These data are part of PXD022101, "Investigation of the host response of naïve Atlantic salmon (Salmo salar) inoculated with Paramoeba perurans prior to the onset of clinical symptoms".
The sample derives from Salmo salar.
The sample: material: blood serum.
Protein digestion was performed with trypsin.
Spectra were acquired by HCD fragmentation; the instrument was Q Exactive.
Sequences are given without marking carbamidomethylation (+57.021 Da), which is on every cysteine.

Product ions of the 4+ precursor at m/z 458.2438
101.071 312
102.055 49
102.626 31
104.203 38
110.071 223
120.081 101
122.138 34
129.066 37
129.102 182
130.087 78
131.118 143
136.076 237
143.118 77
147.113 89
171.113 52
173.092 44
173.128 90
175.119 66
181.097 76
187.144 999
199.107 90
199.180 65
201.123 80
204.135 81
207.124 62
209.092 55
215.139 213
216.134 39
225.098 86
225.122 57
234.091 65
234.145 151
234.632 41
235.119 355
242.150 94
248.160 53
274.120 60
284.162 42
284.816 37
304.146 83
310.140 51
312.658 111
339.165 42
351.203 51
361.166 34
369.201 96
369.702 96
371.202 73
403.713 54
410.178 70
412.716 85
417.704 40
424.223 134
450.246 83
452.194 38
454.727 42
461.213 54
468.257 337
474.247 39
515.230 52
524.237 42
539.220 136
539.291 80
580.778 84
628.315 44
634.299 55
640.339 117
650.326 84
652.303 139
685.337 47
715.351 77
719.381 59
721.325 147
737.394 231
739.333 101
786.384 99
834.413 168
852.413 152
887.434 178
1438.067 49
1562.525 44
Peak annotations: y(1) (147.113), y(2) (234.145), y(3) (371.202), y(4) (468.257), y(4)^2 (234.632), y(5) (539.291), y(6) (640.339), y(7) (737.394), y(7)^2 (369.201), b(4) (410.178), b(5) (539.220), b(6) (652.303), b(7) (739.333), b(8) (852.413), y(1)-H2O (129.102), y(1)-NH3 (130.087), y(2)-H2O (216.134), y(4)-H2O (450.246), y(7)-H2O (719.381), y(8)-H2O^2 (424.223), b(6)-H2O (634.299), b(7)-H2O (721.325), b(7)-H2O^2 (361.166), b(8)-H2O (834.413), b(8)-H2O^2 (417.704), b(9)-H2O^2 (474.247), immonium Q (101.071), immonium E (102.055), immonium H (110.071)
Sequence: SGQHELSLIQPTAPHSK
Certainty: confident
Mods: none
Chemical formula: C79H128N24O26
Calculated mass: 1828.9432 Da
Mass error: +1.6 ppm
Taxon: Salmo salar
Order not shown by the fragments: S1-H4, I9-Q10